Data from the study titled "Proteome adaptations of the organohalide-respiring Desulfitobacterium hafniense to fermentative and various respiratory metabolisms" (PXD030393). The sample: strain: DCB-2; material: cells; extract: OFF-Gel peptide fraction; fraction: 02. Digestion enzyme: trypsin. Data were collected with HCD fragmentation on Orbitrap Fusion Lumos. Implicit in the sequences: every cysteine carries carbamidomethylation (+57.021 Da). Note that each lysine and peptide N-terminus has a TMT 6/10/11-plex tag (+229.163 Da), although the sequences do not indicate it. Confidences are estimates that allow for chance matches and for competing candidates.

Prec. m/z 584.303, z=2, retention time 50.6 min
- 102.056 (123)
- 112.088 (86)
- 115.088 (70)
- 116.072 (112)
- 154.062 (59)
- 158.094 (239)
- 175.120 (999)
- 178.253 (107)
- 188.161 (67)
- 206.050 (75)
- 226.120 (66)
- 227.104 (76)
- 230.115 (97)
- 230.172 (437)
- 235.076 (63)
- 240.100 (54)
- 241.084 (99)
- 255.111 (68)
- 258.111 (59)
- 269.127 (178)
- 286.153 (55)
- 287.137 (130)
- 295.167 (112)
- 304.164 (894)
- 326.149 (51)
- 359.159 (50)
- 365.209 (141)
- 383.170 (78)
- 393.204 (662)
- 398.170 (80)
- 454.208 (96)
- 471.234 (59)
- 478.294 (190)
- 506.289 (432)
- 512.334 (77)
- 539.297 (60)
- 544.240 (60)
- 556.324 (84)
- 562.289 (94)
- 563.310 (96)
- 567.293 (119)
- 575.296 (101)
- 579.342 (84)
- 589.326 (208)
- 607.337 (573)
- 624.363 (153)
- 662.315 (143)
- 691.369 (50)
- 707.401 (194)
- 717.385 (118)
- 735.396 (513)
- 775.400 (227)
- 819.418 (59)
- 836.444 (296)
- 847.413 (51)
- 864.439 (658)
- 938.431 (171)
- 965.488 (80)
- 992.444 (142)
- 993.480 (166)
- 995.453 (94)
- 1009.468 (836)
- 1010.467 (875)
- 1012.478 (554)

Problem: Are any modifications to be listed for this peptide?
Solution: Yes, the following: dioxidation on M1.

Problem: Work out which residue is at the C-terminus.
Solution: R (arginine).

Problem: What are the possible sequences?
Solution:
- M(diox)LTQEER | 90%

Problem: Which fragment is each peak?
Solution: y1 = 175.120; y2 = 304.164; y5 = 662.315; y6 = 775.400; b1 = 393.204; b2 = 506.289; b3 = 607.337; b4 = 735.396; b5 = 864.439; b6 = 993.480; y1-NH3 = 158.094; y2-H2O = 286.153; y2-NH3 = 287.137; y4-NH3 = 544.240; b3-H2O = 589.326; b4-H2O = 717.385; b5-NH3 = 847.413; a1 = 365.209; a2 = 478.294; a3 = 579.342; a4 = 707.401; a5 = 836.444; a6 = 965.488; parent-H2O++ = 575.296; internal TQ = 230.115; internal QE-H2O = 240.100; internal QE = 258.111; internal TQE = 359.159; immonium E = 102.056; immonium R-NH3 = 112.088; intact tag = 230.172

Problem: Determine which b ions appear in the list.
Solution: b1, b2, b3, b4, b5 and b6.

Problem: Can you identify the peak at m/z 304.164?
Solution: The ion y2 gives the peak at m/z 304.164; it corresponds to the last 2 residues (ER), charge 1+.

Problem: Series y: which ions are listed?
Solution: y1, y2, y5 and y6.